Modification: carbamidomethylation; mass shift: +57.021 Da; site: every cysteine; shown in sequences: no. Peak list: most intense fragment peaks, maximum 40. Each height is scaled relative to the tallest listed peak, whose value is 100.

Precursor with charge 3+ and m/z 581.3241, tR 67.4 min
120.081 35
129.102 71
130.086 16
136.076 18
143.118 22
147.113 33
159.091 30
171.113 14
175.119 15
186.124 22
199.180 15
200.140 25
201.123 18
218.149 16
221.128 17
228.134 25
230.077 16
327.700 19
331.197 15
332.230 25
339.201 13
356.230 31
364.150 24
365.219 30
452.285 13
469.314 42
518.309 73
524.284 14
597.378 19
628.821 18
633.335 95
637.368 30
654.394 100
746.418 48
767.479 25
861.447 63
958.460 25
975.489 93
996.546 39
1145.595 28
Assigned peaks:
m/z 147.113: y1 +K
m/z 332.230: y3 +GK
m/z 518.309: y4 +W
m/z 633.335: y5 +D
m/z 746.418: y6 +I
m/z 861.447: y7 +D
m/z 975.489: y8 +N
m/z 1145.595: y10 +GL
m/z 356.230: b3 +KNI
m/z 469.314: b4 +I
m/z 654.394: b6 +QG
m/z 327.700: b6^2+
m/z 767.479: b7 +L
m/z 996.546: b9 +ND
m/z 129.102: y1-18
m/z 130.086: y1-17
m/z 958.460: y8-17
m/z 628.821: y11-17^2+
m/z 339.201: b3-17
m/z 452.285: b4-17
m/z 637.368: b6-17
m/z 143.118: int(GL-28)
m/z 171.113: int(GL)
m/z 186.124: int(GK)
m/z 200.140: int(NI-28)
m/z 228.134: int(NI)
m/z 230.077: int(ND)
m/z 159.091: Imm-W
Potential peptides:
1. KNIIQGLNDIDWGKK	very strong, 99%
Theoretical neutral mass: 1740.9523 Da

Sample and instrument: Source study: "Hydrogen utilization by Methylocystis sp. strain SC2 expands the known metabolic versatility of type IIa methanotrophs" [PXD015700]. Sample organism: Methylocystis hydrogenophila. Recorded for this sample: strain: SC2; material: cells. Enzyme used for proteolysis: trypsin. Instrument of acquisition: Q Exactive.